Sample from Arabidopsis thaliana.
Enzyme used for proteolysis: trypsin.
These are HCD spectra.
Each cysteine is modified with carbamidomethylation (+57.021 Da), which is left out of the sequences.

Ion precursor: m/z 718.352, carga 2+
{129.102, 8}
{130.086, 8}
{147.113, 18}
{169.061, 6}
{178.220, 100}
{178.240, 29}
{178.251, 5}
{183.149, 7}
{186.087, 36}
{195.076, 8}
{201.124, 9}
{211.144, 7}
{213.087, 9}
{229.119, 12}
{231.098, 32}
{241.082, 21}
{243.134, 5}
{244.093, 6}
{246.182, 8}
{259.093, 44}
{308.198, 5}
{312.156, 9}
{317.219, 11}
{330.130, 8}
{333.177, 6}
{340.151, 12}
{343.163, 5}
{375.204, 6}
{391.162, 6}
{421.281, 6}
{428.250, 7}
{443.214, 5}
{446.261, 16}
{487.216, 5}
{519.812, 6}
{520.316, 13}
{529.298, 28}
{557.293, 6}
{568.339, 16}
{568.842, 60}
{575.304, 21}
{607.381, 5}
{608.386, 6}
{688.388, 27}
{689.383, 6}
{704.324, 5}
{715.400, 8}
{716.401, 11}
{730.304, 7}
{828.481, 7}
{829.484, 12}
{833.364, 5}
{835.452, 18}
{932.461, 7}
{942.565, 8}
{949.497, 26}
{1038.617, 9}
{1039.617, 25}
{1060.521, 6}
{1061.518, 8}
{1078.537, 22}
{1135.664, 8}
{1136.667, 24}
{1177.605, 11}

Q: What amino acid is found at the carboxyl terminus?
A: Lysine [K].

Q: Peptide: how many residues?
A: 12 residues in total.

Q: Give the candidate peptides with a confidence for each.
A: EEVENFLEEAVK (99%)

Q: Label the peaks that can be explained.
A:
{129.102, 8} y1-H2O
{130.086, 8} y1-NH3
{147.113, 18} y1
{169.061, 6} ?
{178.220, 100} ?
{178.240, 29} ?
{178.251, 5} ?
{183.149, 7} ?
{186.087, 36} ?
{195.076, 8} ?
{201.124, 9} ?
{211.144, 7} ?
{213.087, 9} ?
{229.119, 12} ?
{231.098, 32} a2
{241.082, 21} b2-H2O
{243.134, 5} ?
{244.093, 6} ?
{246.182, 8} y2
{259.093, 44} b2
{308.198, 5} ?
{312.156, 9} ?
{317.219, 11} y3
{330.130, 8} int(EEA)
{333.177, 6} ?
{340.151, 12} b3-H2O
{343.163, 5} int(VEN)
{375.204, 6} int(NFL)
{391.162, 6} int(ENF)
{421.281, 6} ?
{428.250, 7} y4-H2O
{443.214, 5} int(LEEA)
{446.261, 16} y4
{487.216, 5} ?
{519.812, 6} ?
{520.316, 13} ?
{529.298, 28} ?
{557.293, 6} y5-H2O
{568.339, 16} ?
{568.842, 60} ?
{575.304, 21} y5
{607.381, 5} ?
{608.386, 6} ?
{688.388, 27} y6
{689.383, 6} ?
{704.324, 5} ?
{715.400, 8} ?
{716.401, 11} ?
{730.304, 7} b6-H2O
{828.481, 7} ?
{829.484, 12} ?
{833.364, 5} ?
{835.452, 18} y7
{932.461, 7} ?
{942.565, 8} ?
{949.497, 26} y8
{1038.617, 9} ?
{1039.617, 25} ?
{1060.521, 6} ?
{1061.518, 8} y9-NH3
{1078.537, 22} y9
{1135.664, 8} ?
{1136.667, 24} ?
{1177.605, 11} y10